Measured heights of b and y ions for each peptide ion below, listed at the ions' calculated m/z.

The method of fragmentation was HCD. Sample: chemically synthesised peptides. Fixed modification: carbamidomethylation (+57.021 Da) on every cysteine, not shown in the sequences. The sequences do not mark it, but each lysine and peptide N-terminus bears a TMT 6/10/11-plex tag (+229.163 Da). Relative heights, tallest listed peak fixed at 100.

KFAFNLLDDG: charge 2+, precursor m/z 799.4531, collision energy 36
```
191.07; 2 <y2>,
306.09; 2 <y3>,
533.83; 100 <b5++>,
587.43; 4 <b1>,
590.37; 43 <b6++>,
646.91; 8 <b7++>,
704.42; 16 <b8++>,
734.50; 2 <b2>,
761.94; 8 <b9++>,
805.53; 3 <b3>,
952.60; 2 <b4>,
1066.65; 5 <b5>,
1179.73; 2 <b6>
```

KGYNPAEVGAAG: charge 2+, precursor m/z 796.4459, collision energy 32
```
147.08; 3 <y2>,
374.20; 1 <y5>,
545.33; 27 <b6++>,
587.43; 3 <b1>,
609.85; 100 <b7++>,
659.38; 29 <b8++>,
671.34; 1 <y8>,
687.89; 56 <b9++>,
723.41; 26 <b10++>,
758.93; 7 <b11++>,
807.51; 2 <b3>,
921.56; 10 <b4>,
1089.65; 2 <b6>,
1218.69; 4 <b7>
```

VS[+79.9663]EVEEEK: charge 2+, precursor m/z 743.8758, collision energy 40
```
329.24; 71 <b1>,
376.28; 100 <y1>,
496.24; 5 <b2>,
505.32; 50 <y2>,
625.28; 4 <b3>,
634.36; 42 <y3>,
724.35; 4 <b4>,
763.40; 38 <y4>,
853.39; 3 <b5>,
862.47; 27 <y5>,
991.51; 13 <y6>
```

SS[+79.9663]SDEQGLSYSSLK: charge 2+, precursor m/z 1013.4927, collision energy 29
```
317.20; 22 <b1>,
376.28; 100 <y1>,
484.20; 15 <b2>,
489.36; 24 <y2>,
576.39; 26 <y3>,
663.42; 35 <y4>,
686.26; 36 <b4>,
815.30; 9 <b5>,
826.49; 14 <y5>,
913.52; 42 <y6>,
943.36; 13 <b6>,
1026.60; 11 <y7>,
1083.62; 32 <y8>,
1113.47; 15 <b8>,
1211.68; 18 <y9>,
1340.73; 27 <y10>,
1542.78; 12 <y12>
```

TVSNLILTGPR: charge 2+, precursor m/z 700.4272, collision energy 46
```
175.12; 19 <y1>,
272.17; 11 <y2>,
329.19; 14 <y3>,
331.22; 40 <b1>,
430.24; 7 <y4>,
430.29; 16 <b2>,
517.32; 23 <b3>,
543.32; 9 <y5>,
631.36; 100 <b4>,
656.41; 5 <y6>,
744.45; 56 <b5>,
769.49; 4 <y7>,
857.53; 14 <b6>,
883.54; 4 <y8>,
970.57; 8 <y9>,
1069.64; 5 <y10>
```

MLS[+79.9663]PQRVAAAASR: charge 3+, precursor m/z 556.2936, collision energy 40
```
175.12; 100 <y1>,
262.15; 5 <y2>,
361.21; 34 <b1>,
401.24; 14 <y8++>,
404.23; 14 <y4>,
465.27; 4 <y9++>,
474.29; 17 <b2>,
475.26; 27 <y5>,
511.76; 3 <b6++>,
513.79; 84 <y10++>,
546.30; 52 <y6>,
632.33; 5 <b9++>,
645.37; 38 <y7>,
667.85; 2 <b10++>
```

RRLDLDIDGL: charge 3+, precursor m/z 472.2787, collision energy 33
```
132.10; 27 <y1>,
189.12; 25 <y2>,
271.69; 2 <b2++>,
304.15; 2 <y3>,
328.23; 2 <b3++>,
385.75; 33 <b4++>,
442.29; 4 <b5++>,
499.80; 100 <b6++>,
556.34; 16 <b7++>,
613.86; 85 <b8++>,
642.37; 75 <b9++>
```

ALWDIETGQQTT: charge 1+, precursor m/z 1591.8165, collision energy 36
```
301.21; 26 <b1>,
414.29; 29 <b2>,
600.37; 12 <b3>,
715.40; 100 <b4>,
828.48; 15 <b5>,
957.52; 22 <b6>,
1058.57; 5 <b7>,
1115.59; 4 <b8>,
1243.65; 4 <b9>,
1371.71; 1 <b10>
```

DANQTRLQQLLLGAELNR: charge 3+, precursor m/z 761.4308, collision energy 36
```
175.12; 86 <y1>,
289.16; 9 <y2>,
345.20; 37 <b1>,
402.25; 49 <y3>,
416.23; 11 <b2>,
458.25; 26 <b6++>,
514.79; 3 <b7++>,
530.28; 17 <b3>,
531.29; 9 <y4>,
578.82; 14 <b8++>,
602.33; 9 <y5>,
642.85; 46 <b9++>,
658.34; 29 <b4>,
659.35; 77 <y6>,
699.39; 83 <b10++>,
755.93; 94 <b11++>,
759.38; 17 <b5>,
772.43; 63 <y7>,
812.47; 54 <b12++>,
812.98; 37 <y14++>,
840.98; 66 <b13++>,
876.50; 49 <b14++>,
877.01; 49 <y15++>,
885.52; 60 <y8>,
934.03; 17 <y16++>,
941.02; 91 <b15++>,
969.55; 100 <y17++>,
997.57; 14 <b16++>,
998.60; 37 <y9>,
1054.59; 46 <b17++>,
1126.66; 29 <y10>,
1254.72; 20 <y11>,
1367.80; 29 <y12>
```